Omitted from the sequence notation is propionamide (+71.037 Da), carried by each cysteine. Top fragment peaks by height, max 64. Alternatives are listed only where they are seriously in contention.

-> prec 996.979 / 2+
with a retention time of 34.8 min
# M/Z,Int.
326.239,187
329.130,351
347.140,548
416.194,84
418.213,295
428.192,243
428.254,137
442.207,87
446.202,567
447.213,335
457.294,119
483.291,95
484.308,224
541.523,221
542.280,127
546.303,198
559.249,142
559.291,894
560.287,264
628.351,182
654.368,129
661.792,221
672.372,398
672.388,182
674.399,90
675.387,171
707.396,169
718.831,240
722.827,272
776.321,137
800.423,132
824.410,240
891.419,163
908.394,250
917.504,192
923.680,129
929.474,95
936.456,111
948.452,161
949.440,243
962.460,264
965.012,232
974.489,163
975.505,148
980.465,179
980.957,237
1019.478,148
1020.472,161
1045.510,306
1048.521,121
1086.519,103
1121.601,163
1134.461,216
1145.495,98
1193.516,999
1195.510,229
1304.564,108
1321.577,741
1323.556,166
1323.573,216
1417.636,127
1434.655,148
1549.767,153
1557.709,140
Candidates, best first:
1. MSQVLIQCAGSEEKNER	99%
Modifications: only the fixed ones | Formula: C80H137N25O30S2 | Calculated mass: 1991.9405 Da | Share of listed intensity explained: 49% | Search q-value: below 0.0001 | Protein match: Rho guanine nucleotide exchange factor 7 (ARHGEF7, Q14155) | Residues: 483-499 | Species: Homo sapiens | Measured neutral mass: 1991.943 Da | Peptide ends: one end was not made by the enzyme | Stretches of unproven order: M1-Q3, S11-E13, N15-R17
What each peak is: y3+ 418.213; y4+ 546.303; y7+ 891.419; y8+ 948.452; y9+ 1019.478; y10+ 1193.516; y11+ 1321.577; y12+ 1434.655; b3+ 347.140; b4+ 446.202; b5+ 559.291; b6+ 672.372; b7+ 800.423; b8+ 974.489; b9+ 1045.510; y11-NH3+ 1304.564; y12-NH3+ 1417.636; b3-H2O+ 329.130; b4-H2O+ 428.192; b6-H2O+ 654.368; b14-H2O+ 1557.709; int. IQC 416.194; int. SQVL 428.254

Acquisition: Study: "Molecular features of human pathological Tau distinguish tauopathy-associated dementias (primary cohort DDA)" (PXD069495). Sampled organism(s): Homo sapiens. Conditions of this sample: material: cerebral cortex; clinical group: chronic traumatic encephalopathy; extract: sarkosyl-insoluble fraction. Digestion of the proteins employed trypsin. Instrument of acquisition: timsTOF Pro.